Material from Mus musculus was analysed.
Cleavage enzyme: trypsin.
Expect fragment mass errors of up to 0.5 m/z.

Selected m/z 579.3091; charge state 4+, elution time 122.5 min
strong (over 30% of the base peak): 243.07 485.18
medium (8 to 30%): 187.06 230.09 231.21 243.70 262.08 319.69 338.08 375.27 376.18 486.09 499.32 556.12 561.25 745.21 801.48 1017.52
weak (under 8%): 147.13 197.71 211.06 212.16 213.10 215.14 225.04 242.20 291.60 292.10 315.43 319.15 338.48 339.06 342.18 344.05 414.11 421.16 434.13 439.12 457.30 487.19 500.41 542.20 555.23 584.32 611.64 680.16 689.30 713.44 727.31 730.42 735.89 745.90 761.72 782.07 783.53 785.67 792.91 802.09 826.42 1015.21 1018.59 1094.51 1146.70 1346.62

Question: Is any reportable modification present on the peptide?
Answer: Yes, record oxidation on M4.

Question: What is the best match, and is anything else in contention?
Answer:
1) HSLM[+15.9949]PMLETLKTQVQSVIDK | 99%

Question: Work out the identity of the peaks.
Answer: 147.13 y1 | 225.04 b2 | 243.07 b4^2+ | 262.08 y2 | 291.60 b5^2+ | 338.08 b3 | 375.27 y3 | 485.18 b4 | 486.09 b4 iso1 | 561.25 y5 | 689.30 y6 | 735.89 y13-H2O^2+ | 745.21 y13^2+ | 801.48 y14^2+ | 826.42 b7 | 1017.52 y9

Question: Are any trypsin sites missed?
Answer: 1, C-terminal to K11.

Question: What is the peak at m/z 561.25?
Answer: The ion y5 gives the peak at m/z 561.25; it corresponds to the last 5 residues (SVIDK), charge 1+.